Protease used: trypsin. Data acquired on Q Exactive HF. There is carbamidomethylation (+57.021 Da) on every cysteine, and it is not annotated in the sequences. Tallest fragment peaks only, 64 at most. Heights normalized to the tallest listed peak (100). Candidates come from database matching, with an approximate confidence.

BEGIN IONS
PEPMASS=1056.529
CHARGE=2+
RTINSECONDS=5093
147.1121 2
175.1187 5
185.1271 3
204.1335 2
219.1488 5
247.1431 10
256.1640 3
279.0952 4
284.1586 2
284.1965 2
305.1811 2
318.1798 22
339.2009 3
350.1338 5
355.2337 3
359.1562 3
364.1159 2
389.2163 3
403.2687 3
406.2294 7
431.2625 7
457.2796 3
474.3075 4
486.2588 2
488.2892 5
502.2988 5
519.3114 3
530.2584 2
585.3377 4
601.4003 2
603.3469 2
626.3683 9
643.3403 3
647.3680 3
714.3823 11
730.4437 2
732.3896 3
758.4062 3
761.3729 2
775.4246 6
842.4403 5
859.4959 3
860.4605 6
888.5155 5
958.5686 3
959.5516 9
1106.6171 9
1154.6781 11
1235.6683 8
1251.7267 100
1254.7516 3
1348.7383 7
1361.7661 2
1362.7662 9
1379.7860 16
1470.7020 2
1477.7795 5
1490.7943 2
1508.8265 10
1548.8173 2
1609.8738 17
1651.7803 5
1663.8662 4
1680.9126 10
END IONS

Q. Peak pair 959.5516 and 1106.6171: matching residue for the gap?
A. The gap equals 147.0655 and corresponds to phenylalanine (F), which has a residue mass of 147.0684.

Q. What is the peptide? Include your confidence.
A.
1) VTTM[Oxidation]DAELEFAIQQITTGK (confidence 0.99)

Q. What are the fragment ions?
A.
m/z 147.1121: y1
m/z 204.1335: y2
m/z 284.1586: b3-H2O
m/z 305.1811: y3
m/z 406.2294: y4
m/z 519.3114: y5
m/z 647.3680: y6
m/z 758.4062: y7-NH3
m/z 775.4246: y7
m/z 888.5155: y8
m/z 959.5516: y9
m/z 1106.6171: y10
m/z 1235.6683: y11
m/z 1348.7383: y12
m/z 1477.7795: y13
m/z 1548.8173: y14
m/z 1663.8662: y15
Further peaks fit a co-eluting peptide: FVALATEQPPVVEEVLTIR/2 at m/z 1056.09, with y1 175.1187, b2 247.1431, b3 318.1798, b4 431.2625, b5 502.2988, y5 601.4003, b6 603.3469, y6 730.4437, b7 732.3896, y10 1154.6781, y11 1251.7267, y12 1379.7860, y13 1508.8265, y14 1609.8738, y15 1680.9126